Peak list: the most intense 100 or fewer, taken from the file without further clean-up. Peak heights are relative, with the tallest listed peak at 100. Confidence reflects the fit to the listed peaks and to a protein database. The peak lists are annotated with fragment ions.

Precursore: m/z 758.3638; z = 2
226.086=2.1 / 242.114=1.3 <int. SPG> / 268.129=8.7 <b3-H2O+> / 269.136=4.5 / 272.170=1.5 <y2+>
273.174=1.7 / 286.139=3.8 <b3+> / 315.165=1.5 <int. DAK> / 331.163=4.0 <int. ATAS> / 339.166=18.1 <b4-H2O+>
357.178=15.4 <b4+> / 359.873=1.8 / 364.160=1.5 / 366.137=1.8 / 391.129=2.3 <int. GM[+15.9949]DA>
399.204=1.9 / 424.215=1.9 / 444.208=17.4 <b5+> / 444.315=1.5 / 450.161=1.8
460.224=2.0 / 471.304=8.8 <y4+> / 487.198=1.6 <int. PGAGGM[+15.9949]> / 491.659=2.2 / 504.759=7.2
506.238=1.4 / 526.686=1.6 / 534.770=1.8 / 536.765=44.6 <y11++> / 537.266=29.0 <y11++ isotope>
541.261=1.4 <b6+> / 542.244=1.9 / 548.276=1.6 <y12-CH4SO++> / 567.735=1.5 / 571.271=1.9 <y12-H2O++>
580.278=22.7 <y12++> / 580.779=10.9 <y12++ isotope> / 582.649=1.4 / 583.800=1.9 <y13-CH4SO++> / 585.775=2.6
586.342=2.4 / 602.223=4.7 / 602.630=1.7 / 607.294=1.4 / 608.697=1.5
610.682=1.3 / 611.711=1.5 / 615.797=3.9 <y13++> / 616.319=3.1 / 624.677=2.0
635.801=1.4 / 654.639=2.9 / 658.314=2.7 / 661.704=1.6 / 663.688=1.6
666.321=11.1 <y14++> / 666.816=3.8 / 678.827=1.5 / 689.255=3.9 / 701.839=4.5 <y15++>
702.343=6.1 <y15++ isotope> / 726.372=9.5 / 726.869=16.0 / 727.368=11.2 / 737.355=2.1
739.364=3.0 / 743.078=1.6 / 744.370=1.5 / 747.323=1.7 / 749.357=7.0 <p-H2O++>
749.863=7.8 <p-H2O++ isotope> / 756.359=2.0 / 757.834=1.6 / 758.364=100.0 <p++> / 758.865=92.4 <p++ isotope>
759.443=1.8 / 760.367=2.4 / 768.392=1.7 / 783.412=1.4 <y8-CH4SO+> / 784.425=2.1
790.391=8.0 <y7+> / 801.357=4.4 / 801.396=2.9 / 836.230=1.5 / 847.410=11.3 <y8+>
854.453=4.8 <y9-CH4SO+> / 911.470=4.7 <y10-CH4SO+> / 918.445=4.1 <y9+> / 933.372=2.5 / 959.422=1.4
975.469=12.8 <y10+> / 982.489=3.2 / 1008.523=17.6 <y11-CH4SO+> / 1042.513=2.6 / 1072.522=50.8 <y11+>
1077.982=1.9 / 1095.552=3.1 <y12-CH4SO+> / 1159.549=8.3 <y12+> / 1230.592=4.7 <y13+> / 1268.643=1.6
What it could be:
- [+42.0106]-AATASPGAGGM[+15.9949]DAKPR	almost certain
Molecular formula: C61H102N20O23S
Calculated mass: 1514.7147 Da
Mass error: -1.1 ppm
Explained intensity: 78%
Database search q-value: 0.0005
Protein: Mitochondrial 2-oxoglutarate/malate carrier protein (SLC25A11, A0A0B8RT73)
Location: 2-17
Stretches of unproven order: G10-D12, A13-K14, P15-R16

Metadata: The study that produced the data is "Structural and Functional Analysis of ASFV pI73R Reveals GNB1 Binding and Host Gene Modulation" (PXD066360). The specimen is from Sus scrofa domesticus. The study characterises the African swine fever virus protein pI73R in wild boar lung cells. Cells overexpressing pI73R-GFP or GFP alone were compared by whole-proteome analysis, and GFP-trap affinity purification was used to map pI73R interactors in mock-infected and ASFV-infected cells. Sample details: strain: WSL (wild boar lung cell line); material: cells; genotype: overexpression of ASFV pI73R-GFP. Protease for the digest: trypsin. Instrument used: timsTOF Pro.